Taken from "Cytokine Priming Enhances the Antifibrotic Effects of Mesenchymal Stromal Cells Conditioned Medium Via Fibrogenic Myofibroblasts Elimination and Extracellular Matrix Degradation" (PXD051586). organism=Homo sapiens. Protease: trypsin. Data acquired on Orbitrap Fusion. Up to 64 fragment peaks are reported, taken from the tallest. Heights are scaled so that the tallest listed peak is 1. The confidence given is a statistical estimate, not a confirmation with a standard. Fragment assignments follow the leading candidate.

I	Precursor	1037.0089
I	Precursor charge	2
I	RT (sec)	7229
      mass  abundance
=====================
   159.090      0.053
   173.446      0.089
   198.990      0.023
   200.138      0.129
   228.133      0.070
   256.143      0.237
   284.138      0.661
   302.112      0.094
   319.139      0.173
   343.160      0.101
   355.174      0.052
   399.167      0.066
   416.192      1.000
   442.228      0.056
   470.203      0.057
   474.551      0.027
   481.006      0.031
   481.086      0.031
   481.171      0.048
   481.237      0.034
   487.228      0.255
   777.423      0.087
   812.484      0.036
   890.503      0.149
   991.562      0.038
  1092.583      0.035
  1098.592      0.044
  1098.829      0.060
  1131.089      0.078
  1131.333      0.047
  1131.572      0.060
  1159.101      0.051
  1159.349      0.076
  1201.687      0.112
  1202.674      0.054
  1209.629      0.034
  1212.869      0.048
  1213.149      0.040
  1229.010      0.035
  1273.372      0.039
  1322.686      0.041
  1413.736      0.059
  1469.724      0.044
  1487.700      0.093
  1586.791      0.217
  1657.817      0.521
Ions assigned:
* 319.139 = y2
* 416.192 = y3
* 487.228 = y4
* 777.423 = b7
* 890.503 = b8
* 991.562 = b9
* 1487.700 = b13
* 1586.791 = b14
* 1657.817 = b15
* 302.112 = y2-NH3
* 399.167 = y3-NH3
* 470.203 = y4-NH3
* 256.143 = internal-PW-CO
* 284.138 = internal-PW
* 355.174 = internal-APW
* 159.090 = imm. W
Candidate sequences:
1) LQDGLLHITTC[+58.0055]SFVAPWN (prob. 90%)
Modified residues: carboxymethylation on C11
Molecular formula: C94H141N23O28S
Mass error: -0.2 ppm
Explained intensity: 70%
Bond coverage: 7 of 17
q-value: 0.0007
Protein: Metalloproteinase inhibitor 1 (TIMP1, P01033)
Protein positions: 112-129
Measured neutral mass: 2072.003 Da
Specificity: one end was not made by the enzyme